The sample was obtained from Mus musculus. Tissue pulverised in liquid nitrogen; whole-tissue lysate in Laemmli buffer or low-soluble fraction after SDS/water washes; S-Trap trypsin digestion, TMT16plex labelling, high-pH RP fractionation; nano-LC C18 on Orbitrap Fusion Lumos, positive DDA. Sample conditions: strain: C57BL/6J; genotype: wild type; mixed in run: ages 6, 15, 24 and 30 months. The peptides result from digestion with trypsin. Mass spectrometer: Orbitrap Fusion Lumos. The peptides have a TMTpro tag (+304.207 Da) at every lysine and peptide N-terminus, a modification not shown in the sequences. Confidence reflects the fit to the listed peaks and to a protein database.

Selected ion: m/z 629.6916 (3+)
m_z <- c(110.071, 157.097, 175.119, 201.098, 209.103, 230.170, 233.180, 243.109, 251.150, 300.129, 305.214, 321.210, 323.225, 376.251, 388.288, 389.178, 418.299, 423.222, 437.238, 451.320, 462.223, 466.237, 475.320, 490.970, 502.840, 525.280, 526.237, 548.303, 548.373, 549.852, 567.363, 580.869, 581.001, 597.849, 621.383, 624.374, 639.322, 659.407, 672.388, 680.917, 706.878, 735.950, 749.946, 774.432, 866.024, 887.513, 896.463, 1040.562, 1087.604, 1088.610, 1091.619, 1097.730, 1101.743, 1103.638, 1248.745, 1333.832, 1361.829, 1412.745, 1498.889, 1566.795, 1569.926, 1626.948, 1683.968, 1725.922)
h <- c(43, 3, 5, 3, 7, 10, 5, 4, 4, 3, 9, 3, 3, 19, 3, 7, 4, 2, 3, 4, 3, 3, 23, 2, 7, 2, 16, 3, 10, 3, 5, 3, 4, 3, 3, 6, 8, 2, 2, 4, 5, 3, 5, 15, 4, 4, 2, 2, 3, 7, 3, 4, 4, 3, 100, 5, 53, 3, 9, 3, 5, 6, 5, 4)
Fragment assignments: 110.071 (H immonium), 209.103 (int. HA), 243.109 (y_4-H2O), 251.150 (int. IH), 305.214 (cleaved tag), 376.251 (b_1), 389.178 (y_6), 475.320 (b_2), 502.840 (b_4++), 526.237 (y_7), 567.363 (b_5++), 639.322 (y_8), 659.407 (int. PKE), 706.878 (y_12++), 749.946 (b_8++), 774.432 (int. PKED), 887.513 (int. PKEDI), 1248.745 (b_6), 1333.832 (a_7), 1361.829 (b_7), 1412.745 (y_12), 1498.889 (b_8), 1569.926 (b_9), 1626.948 (b_10), 1683.968 (b_11)
Candidate peptides:
- AVPKEDIHAGGGGA [99%]
Modifications: only the fixed ones | Elemental formula: C70[13C]14H137N19[15N]4O25 | Calculated mass: 1886.0507 Da | Precursor mass error: +1.2 ppm | Bonds covered: 10 of 13 | Protein match: Heterogeneous nuclear ribonucleoprotein A0 (Hnrnpa0, Q9CX86) | Protein positions: 173-186 | Protein's organism: Mus musculus | Measured neutral mass: 1886.053 Da | Peptide ends: one end was not made by the enzyme | Stretches of unproven order: P3-K4, G12-A14